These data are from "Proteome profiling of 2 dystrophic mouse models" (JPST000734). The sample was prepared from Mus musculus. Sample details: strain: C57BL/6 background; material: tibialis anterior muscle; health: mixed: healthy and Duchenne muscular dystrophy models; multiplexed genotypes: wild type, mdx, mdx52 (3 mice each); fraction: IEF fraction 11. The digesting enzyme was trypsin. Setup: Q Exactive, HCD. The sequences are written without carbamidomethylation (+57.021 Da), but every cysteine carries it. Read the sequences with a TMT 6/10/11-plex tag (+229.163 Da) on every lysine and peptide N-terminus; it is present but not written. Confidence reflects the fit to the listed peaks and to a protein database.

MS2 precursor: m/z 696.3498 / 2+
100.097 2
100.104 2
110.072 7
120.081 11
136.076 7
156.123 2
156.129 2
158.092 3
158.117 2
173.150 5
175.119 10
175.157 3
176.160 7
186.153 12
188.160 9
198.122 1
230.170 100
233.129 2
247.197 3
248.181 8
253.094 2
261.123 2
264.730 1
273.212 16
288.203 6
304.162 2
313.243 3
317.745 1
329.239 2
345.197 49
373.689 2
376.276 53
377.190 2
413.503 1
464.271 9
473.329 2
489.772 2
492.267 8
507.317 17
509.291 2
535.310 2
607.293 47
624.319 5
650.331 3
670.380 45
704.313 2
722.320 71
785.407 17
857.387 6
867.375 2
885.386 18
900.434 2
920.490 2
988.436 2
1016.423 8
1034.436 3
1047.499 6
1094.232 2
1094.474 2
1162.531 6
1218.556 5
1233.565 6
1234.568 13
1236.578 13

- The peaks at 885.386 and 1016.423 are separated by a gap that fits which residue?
  The peaks are 131.037 apart, matching methionine (M) with residue mass 131.040.

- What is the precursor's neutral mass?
  The calculation (m/z − 1.00728) × 2 returns 1390.685 Da.

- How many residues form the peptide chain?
  7 residues long.

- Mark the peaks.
  y1 at 376.28, y2 at 507.32, y3 at 670.38, y4 at 785.41, y5 at 900.43, y6 at 1047.50, b1 at 345.20, b2 at 492.27, b3 at 607.29, b4 at 722.32, b5 at 885.39, b6 at 1016.42, b4-H2O at 704.31, b5-H2O at 867.38, a2 at 464.27, a5 at 857.39, imm F at 120.08, imm Y at 136.08, whole tag at 230.17

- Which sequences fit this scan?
  N(deam)FDDYMK
Confidence: very strong
Not ruled out: none found

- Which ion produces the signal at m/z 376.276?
  m/z: 376.276 | Ion: y1 | Description: the last residue (K), charge 1+